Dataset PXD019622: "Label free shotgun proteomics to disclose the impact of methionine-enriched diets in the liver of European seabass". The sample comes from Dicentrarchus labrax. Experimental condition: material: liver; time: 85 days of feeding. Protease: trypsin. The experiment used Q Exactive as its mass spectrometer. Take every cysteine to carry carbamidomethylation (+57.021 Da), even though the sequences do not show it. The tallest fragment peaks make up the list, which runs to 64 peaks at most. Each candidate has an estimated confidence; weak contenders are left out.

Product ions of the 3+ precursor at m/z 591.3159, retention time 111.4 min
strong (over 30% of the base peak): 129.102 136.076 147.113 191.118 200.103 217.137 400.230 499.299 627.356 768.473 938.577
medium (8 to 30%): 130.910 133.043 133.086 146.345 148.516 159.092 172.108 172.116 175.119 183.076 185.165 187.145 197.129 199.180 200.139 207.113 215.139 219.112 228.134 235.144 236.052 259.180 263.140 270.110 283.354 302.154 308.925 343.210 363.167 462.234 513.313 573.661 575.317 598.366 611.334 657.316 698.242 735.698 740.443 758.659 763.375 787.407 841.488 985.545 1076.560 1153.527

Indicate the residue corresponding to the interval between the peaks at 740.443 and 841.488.
A difference of 101.045 is observed; it matches threonine (T), residue mass 101.048.

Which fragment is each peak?
136.076 is imm. Y, 172.108 is y3++, 175.119 is y1+, 183.076 is b2-NH3+, 200.103 is b2+, 270.110 is int(PDG), 343.210 is y3+, 363.167 is b3+, 400.230 is y4+, 462.234 is b4+, 513.313 is y5+, 575.317 is b5+, 627.356 is y6+, 740.443 is y7+, 787.407 is b7+, 841.488 is y8+, 985.545 is y10+

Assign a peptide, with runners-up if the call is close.
1. AQYVLPDGSTLNIGPAR, probability 99%

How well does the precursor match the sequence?
m/z (calc) = 591.3161; error = -0.3 ppm.

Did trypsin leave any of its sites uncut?
No.

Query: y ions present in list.
y1, y3, y4, y5, y6, y7, y8 and y10.

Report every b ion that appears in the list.
b2, b3, b4, b5 and b7.